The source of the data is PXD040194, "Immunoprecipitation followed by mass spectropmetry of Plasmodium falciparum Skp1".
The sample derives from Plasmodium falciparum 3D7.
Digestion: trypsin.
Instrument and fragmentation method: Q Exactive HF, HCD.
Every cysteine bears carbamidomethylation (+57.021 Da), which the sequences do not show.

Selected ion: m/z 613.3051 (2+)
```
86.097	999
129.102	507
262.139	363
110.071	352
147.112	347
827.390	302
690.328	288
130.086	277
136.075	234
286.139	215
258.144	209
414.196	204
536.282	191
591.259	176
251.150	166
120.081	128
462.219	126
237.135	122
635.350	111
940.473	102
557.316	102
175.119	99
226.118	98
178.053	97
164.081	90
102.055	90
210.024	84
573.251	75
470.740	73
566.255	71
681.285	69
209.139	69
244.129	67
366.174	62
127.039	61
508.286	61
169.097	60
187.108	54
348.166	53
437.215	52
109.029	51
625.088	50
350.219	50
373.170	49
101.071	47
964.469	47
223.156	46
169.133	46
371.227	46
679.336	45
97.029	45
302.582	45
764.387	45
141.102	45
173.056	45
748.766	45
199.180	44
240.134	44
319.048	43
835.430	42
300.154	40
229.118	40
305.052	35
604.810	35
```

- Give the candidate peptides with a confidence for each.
  N[Deamidated]GILHVEAEDK
Probability: 98%

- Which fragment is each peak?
  y(1) 147.11 | y(2) 262.14 | y(4) 462.22 | y(5) 591.26 | y(6) 690.33 | y(7) 827.39 | y(7)^2 414.20 | y(8) 940.47 | y(8)^2 470.74 | b(2) 173.06 | b(3) 286.14 | b(5) 536.28 | b(6) 635.35 | b(7) 764.39 | b(8) 835.43 | b(9) 964.47 | y(1)-18 129.10 | y(1)-17 130.09 | y(2)-18 244.13 | y(3)-18 373.17 | y(5)-18 573.25 | a(3) 258.14 | a(5) 508.29 | internal HV-28 209.14 | internal LH-28 223.16 | internal VE 229.12 | internal HV 237.14 | internal LH 251.15 | internal VEA 300.15 | internal HVE-18 348.17 | internal LHV 350.22 | internal HVE 366.17 | internal HVEA 437.22 | imm. L/I 86.10 | imm. E 102.06 | imm. H 110.07